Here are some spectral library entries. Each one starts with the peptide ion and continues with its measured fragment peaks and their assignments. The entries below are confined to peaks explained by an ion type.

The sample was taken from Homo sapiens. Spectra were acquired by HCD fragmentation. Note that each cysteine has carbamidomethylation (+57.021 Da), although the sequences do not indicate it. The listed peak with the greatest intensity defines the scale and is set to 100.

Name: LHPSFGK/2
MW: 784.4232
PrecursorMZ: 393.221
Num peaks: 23
110.072 29 immonium H
120.082 7 immonium F
129.103 10 y1-18
130.087 4 y1-17
147.114 6 y1
157.098 2 int PS-28
167.083 5 int PS-18
185.093 6 int PS
186.125 5 y2-18
204.136 14 y2
223.157 29 a2
251.152 86 b2
314.152 8 int PSF-18
327.674 3 y6-18^2
332.163 6 int PSF
336.678 14 y6^2
351.205 27 y3
389.185 6 int PSFG
420.226 4 y4-18
438.237 17 y4
517.280 10 y5-18
535.291 100 y5
654.341 2 y6-18
Reliability: 99%